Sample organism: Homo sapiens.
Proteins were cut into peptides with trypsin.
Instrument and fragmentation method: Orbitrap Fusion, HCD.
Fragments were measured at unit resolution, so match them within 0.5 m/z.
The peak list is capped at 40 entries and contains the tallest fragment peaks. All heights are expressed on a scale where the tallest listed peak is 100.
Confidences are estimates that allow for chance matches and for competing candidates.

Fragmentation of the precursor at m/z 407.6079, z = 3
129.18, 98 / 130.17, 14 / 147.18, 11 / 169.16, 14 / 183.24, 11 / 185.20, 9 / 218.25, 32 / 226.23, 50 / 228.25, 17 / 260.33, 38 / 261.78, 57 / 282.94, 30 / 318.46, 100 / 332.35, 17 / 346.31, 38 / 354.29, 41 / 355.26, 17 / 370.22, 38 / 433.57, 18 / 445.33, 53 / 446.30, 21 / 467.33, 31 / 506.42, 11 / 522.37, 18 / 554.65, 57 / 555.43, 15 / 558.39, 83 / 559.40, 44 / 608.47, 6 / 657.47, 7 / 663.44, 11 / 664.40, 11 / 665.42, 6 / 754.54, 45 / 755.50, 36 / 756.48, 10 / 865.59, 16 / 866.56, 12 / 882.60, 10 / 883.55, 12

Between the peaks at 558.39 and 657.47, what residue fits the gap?
It works out to 99.08, which fits valine (V) (residue mass 99.07).

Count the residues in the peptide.
11 amino acid residues.

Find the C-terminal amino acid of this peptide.
K, lysine.

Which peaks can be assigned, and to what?
y1	147.18
y2	218.25
y3	346.31
y4	445.33
y5	558.39
y6	657.47
y7	754.54
y8	882.60
y10 2+	554.65
y10 3+	370.22
b4	467.33
b5 2+	282.94
b6	663.44
b6 2+	332.35
y1-H2O	129.18
y8-NH3	865.59
a2	183.24
y4 M+1	446.30

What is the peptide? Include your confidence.
LPKQPVIVKAK, probability 99%

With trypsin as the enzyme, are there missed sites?
Number missed: 2, directly after K3 and K9.

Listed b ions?
b4, b5 and b6.